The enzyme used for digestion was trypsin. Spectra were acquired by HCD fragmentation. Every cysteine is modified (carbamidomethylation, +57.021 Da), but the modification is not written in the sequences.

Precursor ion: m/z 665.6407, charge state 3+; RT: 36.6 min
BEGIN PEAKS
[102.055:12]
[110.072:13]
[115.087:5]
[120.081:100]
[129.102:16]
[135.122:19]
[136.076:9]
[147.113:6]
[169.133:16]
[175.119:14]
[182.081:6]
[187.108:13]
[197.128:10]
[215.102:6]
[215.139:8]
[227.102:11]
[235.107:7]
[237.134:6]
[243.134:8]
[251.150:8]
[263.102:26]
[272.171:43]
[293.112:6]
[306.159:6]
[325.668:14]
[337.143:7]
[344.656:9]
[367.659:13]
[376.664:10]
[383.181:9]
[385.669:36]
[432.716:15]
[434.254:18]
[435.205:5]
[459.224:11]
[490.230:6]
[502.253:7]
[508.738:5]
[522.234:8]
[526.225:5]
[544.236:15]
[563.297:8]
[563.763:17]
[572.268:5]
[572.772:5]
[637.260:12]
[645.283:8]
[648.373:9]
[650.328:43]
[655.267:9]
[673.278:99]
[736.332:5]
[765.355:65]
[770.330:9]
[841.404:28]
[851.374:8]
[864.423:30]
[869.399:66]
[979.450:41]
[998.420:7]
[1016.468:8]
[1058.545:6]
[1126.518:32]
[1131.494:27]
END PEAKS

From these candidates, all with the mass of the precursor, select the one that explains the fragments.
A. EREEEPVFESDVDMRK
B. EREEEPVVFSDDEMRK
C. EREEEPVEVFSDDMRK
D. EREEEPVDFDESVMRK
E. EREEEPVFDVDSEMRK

Candidate E: EREEEPVFDVDSEMRK. Matched b and y fragment ions: 15 for A, 12 for B, 11 for C, 14 for D and 23 for E.

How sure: 99%
Annotation: 102.055 (a1); 120.081 (Imm-F); 129.102 (y1-H2O); 147.113 (y1); 169.133 (int. PV-CO); 187.108 (int. DV-CO); 197.128 (int. PV); 215.102 (int. DV); 227.102 (int. EP); 235.107 (int. FD-CO); 263.102 (int. FD); 325.668 (y5^2); 337.143 (b5^2); 376.664 (b6-H2O^2); 383.181 (y6^2); 385.669 (b6^2); 432.716 (y7^2); 434.254 (y3); 435.205 (b7^2); 459.224 (int. PVFD); 490.230 (y8^2); 508.738 (b8^2); 526.225 (b4-H2O); 544.236 (b4); 563.297 (y4); 563.763 (y9^2); 645.283 (a5); 650.328 (y5); 655.267 (b5-H2O); 673.278 (b5); 765.355 (y6); 770.330 (b6); 841.404 (a7); 864.423 (y7); 869.399 (b7); 979.450 (y8); 1016.468 (b8); 1126.518 (y9); 1131.494 (b9)